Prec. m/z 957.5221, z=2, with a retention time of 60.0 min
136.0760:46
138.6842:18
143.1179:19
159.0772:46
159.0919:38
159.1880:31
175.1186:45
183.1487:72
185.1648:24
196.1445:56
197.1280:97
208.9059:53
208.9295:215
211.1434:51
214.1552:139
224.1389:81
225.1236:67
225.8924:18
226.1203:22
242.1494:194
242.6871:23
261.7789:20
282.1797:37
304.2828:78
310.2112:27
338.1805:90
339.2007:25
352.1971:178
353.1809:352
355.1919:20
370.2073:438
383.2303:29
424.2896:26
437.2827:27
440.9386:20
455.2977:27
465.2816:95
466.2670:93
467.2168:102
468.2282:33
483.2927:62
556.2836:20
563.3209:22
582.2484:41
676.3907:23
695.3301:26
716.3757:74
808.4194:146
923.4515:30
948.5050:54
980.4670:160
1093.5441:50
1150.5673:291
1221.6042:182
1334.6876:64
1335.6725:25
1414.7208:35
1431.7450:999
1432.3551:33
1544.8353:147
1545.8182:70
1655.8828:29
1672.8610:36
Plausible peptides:
* QLQLPLAGLGDLLDEYR - near certain
Modified residues: none; Formula: C86H140N22O27; Precursor mass error: +2.0 ppm; Share of listed intensity explained: 81%; Protein: RNA recognition motif-containing protein (TGGT1_292200, S7UPU2); Taxon: Toxoplasma gondii; Measured neutral mass: 1913.030 Da; Order taken from the database: Q1-L2
Peak annotations: y13 (1431.7450) | b3 (370.2073) | b3-NH3 (353.1809) | y10 (1150.5673) | b2 (242.1494) | y11 (1221.6042) | b3-H2O (352.1971) | y8 (980.4670) | y14 (1544.8353) | y6 (808.4194) | a2 (214.1552) | y3 (467.2168) | b4-H2O (465.2816) | b4-NH3 (466.2670) | y2 (338.1805) | b2-H2O (224.1389) | y13^2+ (716.3757) | int LP-CO (183.1487) | b2-NH3 (225.1236) | y12 (1334.6876) | b4 (483.2927) | prec-H2O^2+ (948.5050) | int LP (211.1434) | y9 (1093.5441) | Imm-Y (136.0760) | y1 (175.1186) | y4 (582.2484) | int PLA (282.1797) | y15 (1672.8610) | y13-NH3 (1414.7208) | y7 (923.4515) | y15-NH3 (1655.8828) | a4 (455.2977) | y5 (695.3301) | int QLP (339.2007) | b6-NH3 (676.3907) | b5-NH3 (563.3209)

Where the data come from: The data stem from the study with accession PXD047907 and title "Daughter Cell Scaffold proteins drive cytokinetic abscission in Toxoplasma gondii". This sample is of Toxoplasma gondii GT1 origin. The sample: material: tachyzoites. The protease here was trypsin. Spectrometer: Q Exactive.